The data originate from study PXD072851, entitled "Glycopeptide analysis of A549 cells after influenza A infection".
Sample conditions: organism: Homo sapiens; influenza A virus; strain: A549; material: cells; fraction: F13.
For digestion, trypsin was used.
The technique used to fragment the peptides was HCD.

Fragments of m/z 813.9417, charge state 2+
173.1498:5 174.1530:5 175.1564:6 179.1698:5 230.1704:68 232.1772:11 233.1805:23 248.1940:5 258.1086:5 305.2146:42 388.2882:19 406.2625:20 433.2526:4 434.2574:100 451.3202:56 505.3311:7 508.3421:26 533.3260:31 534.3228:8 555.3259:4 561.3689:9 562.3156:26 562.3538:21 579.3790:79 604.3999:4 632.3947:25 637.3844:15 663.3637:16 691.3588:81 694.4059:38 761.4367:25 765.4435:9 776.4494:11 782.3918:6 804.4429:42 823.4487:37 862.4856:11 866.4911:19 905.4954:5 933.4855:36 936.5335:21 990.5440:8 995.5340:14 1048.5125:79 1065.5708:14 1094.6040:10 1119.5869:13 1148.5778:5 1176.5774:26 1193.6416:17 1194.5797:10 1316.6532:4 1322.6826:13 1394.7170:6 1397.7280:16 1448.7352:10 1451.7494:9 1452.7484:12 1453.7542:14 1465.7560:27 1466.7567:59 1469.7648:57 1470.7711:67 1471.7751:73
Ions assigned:
  451.3202 y1 +K(tmtpro)
  579.3790 y2 +Q
  694.4059 y3 +D
  823.4487 y4 +E
  936.5335 y5 +I
  1065.5708 y6 +E
  1193.6416 y7 +Q
  434.2574 b1 +(tmtpro)-E
  562.3156 b2 +Q
  691.3588 b3 +E
  804.4429 b4 +I
  933.4855 b5 +E
  1048.5125 b6 +D
  1176.5774 b7 +Q
  561.3689 y2-18
  562.3538 y2-17
  406.2625 a1
  534.3228 a2
  663.3637 a3
  776.4494 a4
  905.4954 a5
  1148.5778 a7
  258.1086 internal QE
  305.2146 intact tag
Suggested sequence: (tmtpro)-EQEIEDQK(tmtpro) (confidence 0.90)
Molecular formula: C57[13C]14H117N13[15N]4O25
Monoisotopic mass: 1625.8758 Da
Backbone bonds with an ion: 7 of 7
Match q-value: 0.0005
Protein: Serine palmitoyltransferase 1 (SPTLC1, O15269)
Neutral mass: 1625.869 Da
Order taken from the database: none
Likely co-fragmented peptide: (tmtpro)-EVVETQEGK(tmtpro)/2 at m/z 813.96, with y2 508.3421, b2 533.3260, b3 632.3947, y3 637.3844, b4 761.4367, y4 765.4435, b5 862.4856, y5 866.4911, b6 990.5440, y6 995.5340, y7 1094.6040, b7 1119.5869